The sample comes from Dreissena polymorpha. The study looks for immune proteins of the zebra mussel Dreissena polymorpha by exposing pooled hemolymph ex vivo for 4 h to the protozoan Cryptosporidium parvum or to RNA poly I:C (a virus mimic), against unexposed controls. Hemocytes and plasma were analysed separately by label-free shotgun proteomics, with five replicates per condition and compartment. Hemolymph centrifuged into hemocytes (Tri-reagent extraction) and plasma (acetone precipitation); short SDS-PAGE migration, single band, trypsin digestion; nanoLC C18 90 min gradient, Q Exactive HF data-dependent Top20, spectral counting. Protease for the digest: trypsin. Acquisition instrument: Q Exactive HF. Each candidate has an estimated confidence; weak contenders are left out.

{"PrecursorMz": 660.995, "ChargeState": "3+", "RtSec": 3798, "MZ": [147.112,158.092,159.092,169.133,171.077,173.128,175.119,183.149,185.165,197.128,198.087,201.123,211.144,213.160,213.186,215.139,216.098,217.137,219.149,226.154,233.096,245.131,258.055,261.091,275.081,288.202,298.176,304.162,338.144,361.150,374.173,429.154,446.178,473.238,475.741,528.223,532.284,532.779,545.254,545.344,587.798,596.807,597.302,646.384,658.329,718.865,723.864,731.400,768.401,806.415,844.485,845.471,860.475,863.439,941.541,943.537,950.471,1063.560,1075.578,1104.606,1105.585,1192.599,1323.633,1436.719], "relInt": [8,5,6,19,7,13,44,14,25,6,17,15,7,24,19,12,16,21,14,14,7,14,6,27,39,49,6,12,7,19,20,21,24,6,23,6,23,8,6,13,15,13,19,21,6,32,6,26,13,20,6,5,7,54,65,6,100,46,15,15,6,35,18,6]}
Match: NC[Carbamidomethyl]K[Carbamyl]VLMELSGC[Carbamidomethyl]TLKER (confidence 90%)
PTMs: carbamidomethylation on C2, carbamylation on K3 and carbamidomethylation on C11; Chemical formula: C80H141N25O27S3; Calculated mass: 1979.9591 Da; Bonds covered: 13 of 15; Order not fixed by the main ion series: N1-C2, L13-K14
Peak labels: 158.092 -> y1-NH3, 173.128 -> internal-LS-CO, 175.119 -> y1, 185.165 -> internal-VL-CO, 197.128 -> internal-TL-H2O, 201.123 -> internal-LS, 213.160 -> internal-VL, 215.139 -> internal-TL, 217.137 -> internal-LM-CO, 233.096 -> internal-ME-CO, 245.131 -> internal-LM, 258.055 -> b2-NH3, 261.091 -> internal-ME, 275.081 -> b2, 304.162 -> y2, 374.173 -> internal-LME, 429.154 -> b3-NH3, 446.178 -> b3, 475.741 -> y8++, 528.223 -> b4-NH3, 532.284 -> y9++, 545.254 -> b4, 545.344 -> y4, 587.798 -> y10-H2O++, 596.807 -> y10++, 646.384 -> y5, 658.329 -> b5, 718.865 -> y12++, 768.401 -> y13++, 806.415 -> y6, 863.439 -> y7, 950.471 -> y8, 1063.560 -> y9, 1192.599 -> y10, 1323.633 -> y11, 1436.719 -> y12